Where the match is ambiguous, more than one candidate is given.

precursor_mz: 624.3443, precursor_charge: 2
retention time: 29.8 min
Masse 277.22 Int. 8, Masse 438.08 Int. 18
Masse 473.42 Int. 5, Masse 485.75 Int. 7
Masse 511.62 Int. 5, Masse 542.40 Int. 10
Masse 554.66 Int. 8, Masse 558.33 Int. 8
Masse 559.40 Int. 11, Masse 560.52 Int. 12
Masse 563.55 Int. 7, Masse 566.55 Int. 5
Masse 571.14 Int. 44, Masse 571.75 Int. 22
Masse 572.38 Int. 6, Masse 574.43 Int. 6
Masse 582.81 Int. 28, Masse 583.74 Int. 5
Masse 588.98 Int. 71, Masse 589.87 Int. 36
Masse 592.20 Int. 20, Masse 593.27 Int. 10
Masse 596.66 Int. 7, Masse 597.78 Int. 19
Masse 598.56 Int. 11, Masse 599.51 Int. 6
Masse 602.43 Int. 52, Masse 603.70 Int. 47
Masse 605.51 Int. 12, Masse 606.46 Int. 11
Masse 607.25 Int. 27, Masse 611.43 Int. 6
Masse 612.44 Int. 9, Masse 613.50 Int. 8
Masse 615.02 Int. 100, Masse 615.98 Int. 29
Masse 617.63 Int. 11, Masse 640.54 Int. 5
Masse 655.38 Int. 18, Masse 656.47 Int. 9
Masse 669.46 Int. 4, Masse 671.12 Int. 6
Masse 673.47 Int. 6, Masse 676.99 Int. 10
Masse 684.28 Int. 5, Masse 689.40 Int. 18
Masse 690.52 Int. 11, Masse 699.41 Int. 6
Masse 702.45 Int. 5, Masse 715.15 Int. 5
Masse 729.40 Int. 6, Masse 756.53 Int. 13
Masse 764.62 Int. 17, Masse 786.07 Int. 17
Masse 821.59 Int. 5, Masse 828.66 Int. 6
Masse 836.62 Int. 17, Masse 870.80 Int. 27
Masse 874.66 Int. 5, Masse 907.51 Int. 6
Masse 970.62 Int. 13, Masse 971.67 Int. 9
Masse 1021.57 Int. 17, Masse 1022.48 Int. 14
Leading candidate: IINAFPNMISK (99%)
Elemental formula: C57H94N14O15S; Calculated mass: 1246.6744 Da; Mass error: -0.3 ppm; Intensity explained: 23%; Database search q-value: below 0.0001; Stretches of unproven order: N7-K11
Fragment annotation: 592.20 is y5; 689.40 is y6; 836.62 is y7; 907.51 is y8; 1021.57 is y9; 559.40 is b5; 574.43 is y5-H2O; 542.40 is b5-NH3; 615.02 is p-H2O++; 593.27 is y5 isotope; 1022.48 is y9 isotope

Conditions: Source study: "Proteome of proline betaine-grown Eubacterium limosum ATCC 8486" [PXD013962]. Taxon: Eubacterium limosum. Recorded for this sample: strain: ATCC 8486; material: cells; medium: defined medium with 50 mM proline betaine; treatment: growth substrate proline betaine. The digesting enzyme was trypsin. Spectra from Orbitrap Fusion. Expect fragment mass errors of up to 0.5 m/z.